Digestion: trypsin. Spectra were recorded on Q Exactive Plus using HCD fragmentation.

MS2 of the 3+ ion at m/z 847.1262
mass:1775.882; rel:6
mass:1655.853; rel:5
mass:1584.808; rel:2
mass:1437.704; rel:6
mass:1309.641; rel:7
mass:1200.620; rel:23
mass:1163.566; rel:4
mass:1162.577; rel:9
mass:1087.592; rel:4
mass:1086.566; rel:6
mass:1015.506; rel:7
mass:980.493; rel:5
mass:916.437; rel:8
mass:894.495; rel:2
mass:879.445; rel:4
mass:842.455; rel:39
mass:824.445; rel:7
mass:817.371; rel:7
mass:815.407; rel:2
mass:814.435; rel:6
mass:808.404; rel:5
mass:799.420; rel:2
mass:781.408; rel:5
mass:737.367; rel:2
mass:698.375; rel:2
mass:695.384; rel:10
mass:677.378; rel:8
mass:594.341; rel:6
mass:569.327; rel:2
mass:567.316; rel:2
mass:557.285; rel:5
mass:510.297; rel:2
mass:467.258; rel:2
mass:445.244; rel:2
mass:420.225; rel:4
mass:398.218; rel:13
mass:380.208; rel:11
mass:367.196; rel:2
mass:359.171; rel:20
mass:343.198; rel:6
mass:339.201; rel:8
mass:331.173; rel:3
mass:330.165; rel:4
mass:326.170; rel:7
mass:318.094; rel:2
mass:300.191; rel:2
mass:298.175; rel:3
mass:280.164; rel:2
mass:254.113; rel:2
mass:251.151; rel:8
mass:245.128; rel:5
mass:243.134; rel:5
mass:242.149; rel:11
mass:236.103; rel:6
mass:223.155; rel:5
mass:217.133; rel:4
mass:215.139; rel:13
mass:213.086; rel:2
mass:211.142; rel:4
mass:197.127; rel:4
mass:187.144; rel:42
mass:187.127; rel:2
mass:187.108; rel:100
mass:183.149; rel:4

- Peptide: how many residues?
  Peptide length = 23 residues.

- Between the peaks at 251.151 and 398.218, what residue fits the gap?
  Taking the difference yields 147.067, in agreement with phenylalanine (F), residue mass 147.068.

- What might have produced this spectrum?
  HIFPVTFPFNPSSLALETIQIPA
How sure: secure, 99%

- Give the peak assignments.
  183.149	internal IP-CO
187.108	y2
187.144	internal TI-CO
197.127	internal PV
211.142	internal IP
215.139	internal TI
217.133	internal FP-CO
223.155	a2
242.149	internal IQ
243.134	internal LE
245.128	internal FP
251.151	b2
280.164	internal PVT-H2O
298.175	internal PVT
300.191	y3
339.201	internal QIP
343.198	internal TIQ
359.171	internal PFN
380.208	b3-H2O
398.218	b3
445.244	internal FPVT
569.327	internal PSSLAL
594.341	b5
677.378	b6-H2O
695.384	b6
824.445	b7-H2O
842.455	b7
1086.566	b9
1200.620	b10
1584.808	b14
1655.853	b15

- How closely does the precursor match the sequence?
  Calc. m/z 847.1247, error +1.8 ppm.

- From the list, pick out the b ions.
  b2, b3, b5, b6, b7, b9, b10, b14 and b15.

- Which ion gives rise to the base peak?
  The annotation at m/z 187.108 is y2, which stands for the last 2 residues (PA), charge 1+.